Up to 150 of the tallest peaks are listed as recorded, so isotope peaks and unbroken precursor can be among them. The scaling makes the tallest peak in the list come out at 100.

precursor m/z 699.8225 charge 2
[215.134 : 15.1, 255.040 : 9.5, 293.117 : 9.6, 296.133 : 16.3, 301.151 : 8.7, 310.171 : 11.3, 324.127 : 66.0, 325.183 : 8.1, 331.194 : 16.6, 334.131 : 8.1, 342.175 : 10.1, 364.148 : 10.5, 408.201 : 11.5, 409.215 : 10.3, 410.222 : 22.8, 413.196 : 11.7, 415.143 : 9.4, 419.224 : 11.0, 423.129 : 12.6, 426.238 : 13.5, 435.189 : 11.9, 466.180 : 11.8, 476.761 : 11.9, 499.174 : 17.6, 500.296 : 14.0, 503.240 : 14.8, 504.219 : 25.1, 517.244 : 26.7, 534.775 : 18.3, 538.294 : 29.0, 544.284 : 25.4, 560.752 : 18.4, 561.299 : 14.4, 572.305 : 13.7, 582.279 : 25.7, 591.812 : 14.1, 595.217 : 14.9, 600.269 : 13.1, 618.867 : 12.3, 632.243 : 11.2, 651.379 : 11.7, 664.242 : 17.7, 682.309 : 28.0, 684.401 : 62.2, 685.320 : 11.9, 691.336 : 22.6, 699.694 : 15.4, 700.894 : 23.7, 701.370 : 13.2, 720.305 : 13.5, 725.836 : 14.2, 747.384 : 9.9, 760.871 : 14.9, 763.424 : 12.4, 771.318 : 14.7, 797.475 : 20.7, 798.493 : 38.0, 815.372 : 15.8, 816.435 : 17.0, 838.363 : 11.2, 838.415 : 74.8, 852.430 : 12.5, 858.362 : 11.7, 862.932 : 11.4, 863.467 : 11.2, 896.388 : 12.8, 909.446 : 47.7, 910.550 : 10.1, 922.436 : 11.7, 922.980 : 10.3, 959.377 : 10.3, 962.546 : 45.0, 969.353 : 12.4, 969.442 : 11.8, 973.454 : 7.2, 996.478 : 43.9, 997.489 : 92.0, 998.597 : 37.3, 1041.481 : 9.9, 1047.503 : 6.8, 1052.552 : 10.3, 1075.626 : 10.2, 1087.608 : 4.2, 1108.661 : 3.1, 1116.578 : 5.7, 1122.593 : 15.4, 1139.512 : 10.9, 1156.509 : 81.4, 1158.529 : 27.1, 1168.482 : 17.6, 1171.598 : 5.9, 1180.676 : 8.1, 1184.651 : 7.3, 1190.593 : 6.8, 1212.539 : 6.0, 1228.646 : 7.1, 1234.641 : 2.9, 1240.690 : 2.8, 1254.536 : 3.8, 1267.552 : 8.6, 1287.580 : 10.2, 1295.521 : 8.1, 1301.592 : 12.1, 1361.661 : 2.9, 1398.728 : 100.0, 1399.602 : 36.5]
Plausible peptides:
  LEC[Carbamidomethyl]SAFFSFYK: very high
Formula: C67H91N13O18S | Theoretical neutral mass: 1397.6326 Da | Precursor error: -1.5 ppm | Share of listed intensity explained: 17% | Bonds covered: 7 of 10 | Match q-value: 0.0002 | Order not fixed by the main ion series: L1-E2, S8-F9, Y10-K11
Matched peaks:
310.171 → y2
544.284 → y4
691.336 → y5
838.415 → y6
909.446 → y7
996.478 → y8
1156.509 → y9
1267.552 → y10-H2O
215.134 → a2

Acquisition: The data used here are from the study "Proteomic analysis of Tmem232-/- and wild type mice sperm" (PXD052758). Origin (species): Mus musculus. Sample details: material: sperm from caudal epididymis; time: 8 weeks old; multiplexed genotypes: Tmem232 knockout and wild type. The digestion used trypsin. The mass spectrometer used for acquisition was timsTOF Pro. Note that fragments of known charge are reported as if singly charged.